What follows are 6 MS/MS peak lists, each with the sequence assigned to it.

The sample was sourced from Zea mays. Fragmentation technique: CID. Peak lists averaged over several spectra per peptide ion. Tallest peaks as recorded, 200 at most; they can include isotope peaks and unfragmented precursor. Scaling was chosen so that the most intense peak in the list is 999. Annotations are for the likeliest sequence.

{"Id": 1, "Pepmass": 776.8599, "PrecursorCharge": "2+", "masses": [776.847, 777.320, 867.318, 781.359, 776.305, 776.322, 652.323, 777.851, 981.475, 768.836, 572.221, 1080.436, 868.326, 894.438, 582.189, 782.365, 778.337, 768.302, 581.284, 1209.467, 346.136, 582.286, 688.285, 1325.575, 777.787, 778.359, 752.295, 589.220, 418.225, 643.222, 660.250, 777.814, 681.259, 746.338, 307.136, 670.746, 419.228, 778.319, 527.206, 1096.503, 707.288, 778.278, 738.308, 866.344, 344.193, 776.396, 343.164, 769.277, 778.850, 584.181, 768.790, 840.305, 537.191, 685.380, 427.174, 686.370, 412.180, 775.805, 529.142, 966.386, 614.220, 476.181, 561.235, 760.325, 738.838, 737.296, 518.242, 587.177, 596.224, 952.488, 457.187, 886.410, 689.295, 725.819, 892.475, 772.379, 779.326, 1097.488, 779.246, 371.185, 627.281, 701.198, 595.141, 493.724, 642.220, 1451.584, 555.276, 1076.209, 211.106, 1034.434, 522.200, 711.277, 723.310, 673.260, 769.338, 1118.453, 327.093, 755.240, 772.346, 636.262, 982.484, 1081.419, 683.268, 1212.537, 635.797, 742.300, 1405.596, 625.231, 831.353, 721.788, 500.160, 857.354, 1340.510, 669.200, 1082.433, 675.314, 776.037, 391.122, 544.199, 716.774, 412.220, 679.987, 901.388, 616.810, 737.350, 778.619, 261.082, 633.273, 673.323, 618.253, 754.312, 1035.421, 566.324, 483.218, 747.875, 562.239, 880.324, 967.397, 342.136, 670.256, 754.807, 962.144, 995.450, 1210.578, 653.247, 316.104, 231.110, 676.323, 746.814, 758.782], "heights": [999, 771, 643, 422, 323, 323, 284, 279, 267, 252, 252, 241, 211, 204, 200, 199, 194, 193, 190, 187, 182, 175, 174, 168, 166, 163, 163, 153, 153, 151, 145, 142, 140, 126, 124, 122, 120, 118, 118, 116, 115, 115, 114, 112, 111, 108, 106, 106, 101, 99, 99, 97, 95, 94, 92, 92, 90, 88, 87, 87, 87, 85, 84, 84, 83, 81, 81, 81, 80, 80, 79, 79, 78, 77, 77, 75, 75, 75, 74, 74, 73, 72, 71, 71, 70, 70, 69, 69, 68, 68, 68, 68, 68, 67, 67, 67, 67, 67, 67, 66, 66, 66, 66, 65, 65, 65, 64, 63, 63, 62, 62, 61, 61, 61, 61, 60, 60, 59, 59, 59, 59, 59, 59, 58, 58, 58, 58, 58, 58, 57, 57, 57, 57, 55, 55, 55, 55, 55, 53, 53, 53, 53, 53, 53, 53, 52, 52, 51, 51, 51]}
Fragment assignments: [(418.23, "y4"), (581.28, "y5"), (652.32, "y6"), (781.36, "y7"), (894.44, "y8"), (981.48, "y9"), (1096.50, "y10"), (1210.58, "y11"), (1325.58, "y12"), (343.16, "b3"), (457.19, "b4"), (572.22, "b5"), (772.35, "b7"), (901.39, "b8"), (211.11, "b2-NH3"), (642.22, "b6-NH3"), (754.31, "b7-H2O"), (1118.45, "b10-NH3"), (776.85, "parent++"), (782.37, "y7 iso1"), (982.48, "y9 iso1"), (1097.49, "y10 iso1")]
Match: LNDNDSLEAYGVDK - 99%

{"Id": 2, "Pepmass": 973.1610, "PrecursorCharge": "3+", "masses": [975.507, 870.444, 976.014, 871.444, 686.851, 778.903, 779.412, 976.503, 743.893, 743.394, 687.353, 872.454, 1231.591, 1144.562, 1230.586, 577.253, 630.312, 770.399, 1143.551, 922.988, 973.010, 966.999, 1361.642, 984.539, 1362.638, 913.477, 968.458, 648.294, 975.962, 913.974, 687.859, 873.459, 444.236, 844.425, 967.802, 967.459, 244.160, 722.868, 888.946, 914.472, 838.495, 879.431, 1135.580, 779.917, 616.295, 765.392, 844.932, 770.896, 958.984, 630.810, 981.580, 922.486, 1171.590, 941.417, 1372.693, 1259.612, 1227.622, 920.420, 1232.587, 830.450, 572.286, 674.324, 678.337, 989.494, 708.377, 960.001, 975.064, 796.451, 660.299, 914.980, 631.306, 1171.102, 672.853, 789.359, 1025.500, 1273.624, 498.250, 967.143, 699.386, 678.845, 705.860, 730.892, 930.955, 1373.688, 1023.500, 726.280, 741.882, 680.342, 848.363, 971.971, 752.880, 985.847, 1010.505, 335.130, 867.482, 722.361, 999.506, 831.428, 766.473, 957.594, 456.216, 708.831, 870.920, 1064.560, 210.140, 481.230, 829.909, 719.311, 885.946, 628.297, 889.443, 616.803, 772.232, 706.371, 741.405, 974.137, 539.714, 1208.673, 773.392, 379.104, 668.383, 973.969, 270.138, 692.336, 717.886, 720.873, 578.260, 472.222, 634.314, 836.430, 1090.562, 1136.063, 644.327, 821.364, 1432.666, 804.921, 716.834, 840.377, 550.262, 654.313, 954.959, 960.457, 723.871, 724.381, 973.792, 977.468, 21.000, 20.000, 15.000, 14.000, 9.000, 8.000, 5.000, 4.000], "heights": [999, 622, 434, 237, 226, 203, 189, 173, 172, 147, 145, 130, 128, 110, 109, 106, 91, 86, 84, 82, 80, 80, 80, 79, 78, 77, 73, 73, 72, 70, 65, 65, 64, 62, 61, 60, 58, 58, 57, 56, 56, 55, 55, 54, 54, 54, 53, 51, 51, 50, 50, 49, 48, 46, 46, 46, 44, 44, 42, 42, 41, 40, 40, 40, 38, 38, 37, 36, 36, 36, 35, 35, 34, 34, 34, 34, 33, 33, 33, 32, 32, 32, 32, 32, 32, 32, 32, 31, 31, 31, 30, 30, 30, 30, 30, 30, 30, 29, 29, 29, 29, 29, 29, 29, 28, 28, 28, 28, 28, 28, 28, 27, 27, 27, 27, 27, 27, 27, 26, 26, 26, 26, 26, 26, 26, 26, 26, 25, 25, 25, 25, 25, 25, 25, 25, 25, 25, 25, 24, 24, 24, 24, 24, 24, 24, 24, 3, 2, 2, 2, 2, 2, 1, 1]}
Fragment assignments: [(244.16, "y2"), (444.24, "y4"), (674.32, "y6"), (773.39, "y7"), (870.44, "y8"), (1143.55, "y10"), (572.29, "y10++"), (1230.59, "y11"), (1361.64, "y12"), (1432.67, "y13"), (716.83, "y13++"), (829.91, "y15++"), (999.51, "y18++"), (1135.58, "y21++"), (1171.10, "y22++"), (335.13, "b3"), (577.25, "b5"), (648.29, "b6"), (920.42, "b9"), (1259.61, "b12"), (630.31, "b12++"), (1372.69, "b13"), (686.85, "b13++"), (743.39, "b14++"), (778.90, "b15++"), (844.43, "b16++"), (678.34, "b13-NH3++"), (770.40, "b15-NH3++"), (879.43, "b17-NH3++"), (967.14, "parent-H2O+++"), (967.46, "parent-NH3+++"), (379.10, "int MSC(cam)"), (498.25, "int PVTEA"), (578.26, "b5 iso1"), (630.81, "b12++ iso1"), (631.31, "b12++ iso2"), (678.85, "b13-NH3++ iso1"), (687.35, "b13++ iso1"), (687.86, "b13++ iso2"), (743.89, "b14++ iso1"), (770.90, "b15-NH3++ iso1"), (779.41, "b15++ iso1"), (779.92, "b15++ iso2"), (844.93, "b16++ iso1"), (871.44, "y8 iso1"), (872.45, "y8 iso2"), (873.46, "y8 iso3"), (967.80, "parent-NH3+++ iso1"), (1136.06, "y21++ iso1"), (1144.56, "y10 iso1"), (1171.59, "y22++ iso1"), (1231.59, "y11 iso1"), (1232.59, "y11 iso2"), (1362.64, "y12 iso1"), (1373.69, "b13 iso1")]
Match: NYGLEAGSKPELLIAMSC(cam)LPVTEAEPK - 99%

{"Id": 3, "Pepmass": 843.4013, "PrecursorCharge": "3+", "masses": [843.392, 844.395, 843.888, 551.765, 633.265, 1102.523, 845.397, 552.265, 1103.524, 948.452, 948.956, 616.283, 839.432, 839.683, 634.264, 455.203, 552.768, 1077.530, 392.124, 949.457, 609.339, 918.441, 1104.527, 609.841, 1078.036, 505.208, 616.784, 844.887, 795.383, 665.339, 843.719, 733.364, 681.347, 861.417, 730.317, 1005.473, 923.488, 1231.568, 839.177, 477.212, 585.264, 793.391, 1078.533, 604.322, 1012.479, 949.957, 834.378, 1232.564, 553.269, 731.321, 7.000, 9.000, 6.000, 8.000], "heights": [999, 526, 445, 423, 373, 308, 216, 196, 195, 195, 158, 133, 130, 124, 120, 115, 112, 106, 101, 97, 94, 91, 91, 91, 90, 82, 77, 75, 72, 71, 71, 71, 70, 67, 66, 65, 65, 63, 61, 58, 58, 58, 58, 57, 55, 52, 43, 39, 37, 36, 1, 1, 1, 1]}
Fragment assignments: [(604.32, "y6"), (733.36, "y7"), (861.42, "y8"), (918.44, "y9"), (1005.47, "y10"), (1102.52, "y11"), (551.77, "y11++"), (1231.57, "y12"), (616.28, "y12++"), (948.45, "y18++"), (1012.48, "y19++"), (392.12, "b3"), (505.21, "b4"), (633.27, "b5"), (730.32, "b6"), (834.38, "y16-H2O++"), (477.21, "a4"), (843.39, "parent+++"), (455.20, "int PDIE"), (665.34, "int PIPDIE"), (552.27, "y11++ iso1"), (552.77, "y11++ iso2"), (553.27, "y11++ iso3"), (616.78, "y12++ iso1"), (634.26, "b5 iso1"), (731.32, "b6 iso1"), (843.72, "parent+++ iso1"), (948.96, "y18++ iso1"), (949.46, "y18++ iso2"), (949.96, "y18++ iso3"), (1103.52, "y11 iso1"), (1104.53, "y11 iso2"), (1232.56, "y12 iso1")]
Match: MEMIQPIPDIEEPSGQEGAELSK - 99%

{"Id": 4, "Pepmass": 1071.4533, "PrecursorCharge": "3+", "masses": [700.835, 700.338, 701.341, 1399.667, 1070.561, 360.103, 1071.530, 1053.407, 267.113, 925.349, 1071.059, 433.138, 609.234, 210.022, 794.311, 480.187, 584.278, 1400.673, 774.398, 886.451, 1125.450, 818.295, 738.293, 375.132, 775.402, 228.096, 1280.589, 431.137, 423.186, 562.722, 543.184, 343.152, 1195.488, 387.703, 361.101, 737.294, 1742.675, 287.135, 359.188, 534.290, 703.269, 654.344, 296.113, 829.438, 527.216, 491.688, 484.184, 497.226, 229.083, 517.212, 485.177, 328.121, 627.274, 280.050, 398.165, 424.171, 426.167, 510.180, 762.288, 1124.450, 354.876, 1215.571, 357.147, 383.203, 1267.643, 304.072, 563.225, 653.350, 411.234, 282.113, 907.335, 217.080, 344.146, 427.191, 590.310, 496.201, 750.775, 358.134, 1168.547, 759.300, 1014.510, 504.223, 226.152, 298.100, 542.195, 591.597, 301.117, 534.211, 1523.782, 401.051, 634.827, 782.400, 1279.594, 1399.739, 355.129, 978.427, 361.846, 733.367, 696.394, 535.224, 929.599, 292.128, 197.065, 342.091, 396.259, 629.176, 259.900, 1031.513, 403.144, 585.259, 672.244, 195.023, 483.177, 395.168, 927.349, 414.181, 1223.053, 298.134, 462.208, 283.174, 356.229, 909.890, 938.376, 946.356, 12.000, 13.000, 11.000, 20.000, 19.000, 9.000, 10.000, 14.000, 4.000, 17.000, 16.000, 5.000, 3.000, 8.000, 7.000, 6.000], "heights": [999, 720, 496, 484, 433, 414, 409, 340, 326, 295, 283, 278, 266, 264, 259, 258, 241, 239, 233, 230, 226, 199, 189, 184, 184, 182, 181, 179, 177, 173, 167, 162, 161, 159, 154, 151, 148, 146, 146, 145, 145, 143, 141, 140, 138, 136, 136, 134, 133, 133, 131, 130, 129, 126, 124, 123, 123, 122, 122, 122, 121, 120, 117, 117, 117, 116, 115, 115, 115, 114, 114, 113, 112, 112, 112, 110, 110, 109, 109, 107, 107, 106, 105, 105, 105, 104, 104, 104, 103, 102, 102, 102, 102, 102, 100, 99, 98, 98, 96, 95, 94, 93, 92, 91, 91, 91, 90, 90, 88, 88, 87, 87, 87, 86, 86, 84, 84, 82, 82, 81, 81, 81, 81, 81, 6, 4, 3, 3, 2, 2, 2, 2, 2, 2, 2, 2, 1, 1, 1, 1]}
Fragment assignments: [(829.44, "y7"), (886.45, "y8"), (1014.51, "y10"), (1215.57, "y13"), (1399.67, "y15"), (700.34, "y15++"), (480.19, "b4"), (609.23, "b5"), (737.29, "b7"), (794.31, "b8"), (925.35, "b9"), (1053.41, "b11"), (1124.45, "b12"), (1195.49, "b13"), (344.15, "y3-H2O"), (907.34, "b9-H2O"), (267.11, "a2"), (395.17, "a3"), (283.17, "int GPK"), (342.09, "int DED-H2O"), (360.10, "int DED"), (375.13, "int AGMD"), (396.26, "int GPKI"), (431.14, "int DEDA"), (433.14, "int GMDE"), (696.39, "int PKIEEV"), (361.10, "int DED iso1"), (700.84, "y15++ iso1"), (701.34, "y15++ iso2"), (1400.67, "y15 iso1")]
Match: MYQGEGAGMGAAAGMDEDAPSGGSGAGPKIEEVD - 90%

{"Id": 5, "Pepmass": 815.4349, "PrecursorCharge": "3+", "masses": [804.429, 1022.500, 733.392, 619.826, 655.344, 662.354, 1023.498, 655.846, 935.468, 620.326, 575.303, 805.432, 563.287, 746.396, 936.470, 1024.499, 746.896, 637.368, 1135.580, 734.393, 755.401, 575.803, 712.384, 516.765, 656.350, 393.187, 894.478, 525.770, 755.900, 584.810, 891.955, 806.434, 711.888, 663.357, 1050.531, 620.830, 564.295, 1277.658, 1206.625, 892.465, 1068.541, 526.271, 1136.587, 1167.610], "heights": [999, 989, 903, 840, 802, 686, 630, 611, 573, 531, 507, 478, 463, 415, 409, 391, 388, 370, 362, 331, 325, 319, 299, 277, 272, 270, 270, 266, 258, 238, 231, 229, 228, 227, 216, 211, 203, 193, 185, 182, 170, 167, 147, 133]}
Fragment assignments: [(393.19, "y3"), (563.29, "y5"), (662.35, "y6"), (733.39, "y7"), (804.43, "y8"), (935.47, "y9"), (1022.50, "y10"), (1135.58, "y11"), (1206.63, "y12"), (1277.66, "y13"), (637.37, "b6"), (894.48, "b8"), (1068.54, "b10"), (1167.61, "b11"), (619.83, "b12++"), (655.34, "b13++"), (711.89, "b14++"), (755.40, "b15++"), (891.96, "b18++"), (1050.53, "b10-H2O"), (525.77, "b10-H2O++"), (575.30, "b11-H2O++"), (746.40, "b15-H2O++"), (526.27, "b10-H2O++ iso1"), (564.30, "y5 iso1"), (575.80, "b11-H2O++ iso1"), (620.33, "b12++ iso1"), (620.83, "b12++ iso2"), (655.85, "b13++ iso1"), (656.35, "b13++ iso2"), (663.36, "y6 iso1"), (712.38, "b14++ iso1"), (734.39, "y7 iso1"), (746.90, "b15-H2O++ iso1"), (755.90, "b15++ iso1"), (805.43, "y8 iso1"), (806.43, "y8 iso2"), (892.47, "b18++ iso1"), (936.47, "y9 iso1"), (1023.50, "y10 iso1"), (1024.50, "y10 iso2"), (1136.59, "y11 iso1")]
Match: NRPGVIWASSVAAISMAAVVASMR - 99%

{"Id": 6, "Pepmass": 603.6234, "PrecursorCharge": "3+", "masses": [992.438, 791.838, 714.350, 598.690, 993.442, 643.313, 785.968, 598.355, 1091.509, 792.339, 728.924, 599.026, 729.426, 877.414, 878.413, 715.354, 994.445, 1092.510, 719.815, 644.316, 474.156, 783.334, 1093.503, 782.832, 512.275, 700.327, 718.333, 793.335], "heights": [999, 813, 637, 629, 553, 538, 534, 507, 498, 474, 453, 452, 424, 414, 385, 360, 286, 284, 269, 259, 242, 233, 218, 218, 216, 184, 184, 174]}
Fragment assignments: [(512.28, "y4"), (643.31, "y5"), (714.35, "y6"), (877.41, "y7"), (992.44, "y8"), (1091.51, "y9"), (719.82, "y12++"), (791.84, "y14++"), (718.33, "b7"), (782.83, "y14-H2O++"), (783.33, "y14-NH3++"), (700.33, "b7-H2O"), (644.32, "y5 iso1"), (715.35, "y6 iso1"), (792.34, "y14++ iso1"), (878.41, "y7 iso1"), (993.44, "y8 iso1"), (994.45, "y8 iso2"), (1092.51, "y9 iso1"), (1093.50, "y9 iso2")]
Match: LLSGTN(deam)MVDYAMDIHK - 99%